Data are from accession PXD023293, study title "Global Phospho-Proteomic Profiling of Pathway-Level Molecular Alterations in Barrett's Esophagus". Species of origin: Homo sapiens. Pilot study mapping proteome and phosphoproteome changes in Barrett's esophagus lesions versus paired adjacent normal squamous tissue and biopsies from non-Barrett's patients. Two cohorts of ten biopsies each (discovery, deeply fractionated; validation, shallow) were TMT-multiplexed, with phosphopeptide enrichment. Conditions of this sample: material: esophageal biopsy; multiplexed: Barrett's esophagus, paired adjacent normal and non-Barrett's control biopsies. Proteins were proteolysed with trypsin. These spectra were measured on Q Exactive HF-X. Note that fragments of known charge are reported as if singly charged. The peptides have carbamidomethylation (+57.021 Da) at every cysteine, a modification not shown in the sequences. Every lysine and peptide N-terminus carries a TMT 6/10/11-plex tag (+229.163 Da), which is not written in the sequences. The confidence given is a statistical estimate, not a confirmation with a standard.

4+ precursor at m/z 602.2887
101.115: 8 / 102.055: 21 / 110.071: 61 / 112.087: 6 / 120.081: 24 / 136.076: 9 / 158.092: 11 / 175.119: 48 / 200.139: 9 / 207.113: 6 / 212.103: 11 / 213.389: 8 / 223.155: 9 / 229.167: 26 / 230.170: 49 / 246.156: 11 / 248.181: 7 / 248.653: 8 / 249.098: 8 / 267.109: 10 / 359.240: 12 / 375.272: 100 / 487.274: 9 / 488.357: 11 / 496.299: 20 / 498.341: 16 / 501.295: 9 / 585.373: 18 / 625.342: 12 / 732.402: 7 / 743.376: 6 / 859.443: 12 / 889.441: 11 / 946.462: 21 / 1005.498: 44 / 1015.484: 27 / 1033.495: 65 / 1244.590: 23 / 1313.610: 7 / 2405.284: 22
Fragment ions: [(175.119, "y1 +R"), (246.156, "y2 +A"), (359.240, "y3 +I"), (496.299, "y4 +H"), (248.653, "y4^2+"), (625.342, "y5 +E"), (859.443, "y7 +SF"), (501.295, "b2 +RD"), (889.441, "b5 +QME"), (946.462, "b6 +G"), (1033.495, "b7 +S"), (1244.590, "b9 +PN"), (158.092, "y1-NH3"), (743.376, "b4-NH3"), (1015.484, "b7-H2O"), (1313.610, "b10-H2O"), (1005.498, "a7"), (212.103, "int PN"), (249.098, "int EH-H2O"), (267.109, "int EH"), (102.055, "imm E"), (110.071, "imm H"), (112.087, "imm R-NH3"), (120.081, "imm F"), (230.170, "tag ion")]
Putative IDs:
#1 RDQMEGSPNSSESFEHIAR | confident, 99%
Modified residues: only the fixed ones
Formula: C96[13C]4H157N30[15N]O36S
Share of listed intensity explained: 67%
Protein: Protein PRRC2C (PRRC2C, Q9Y520)
Protein's organism: Homo sapiens
Observed mass: 2405.126 Da
Residues whose order the peaks leave open: R1-D2, Q3-E5, P8-N9, S10-E12, S13-F14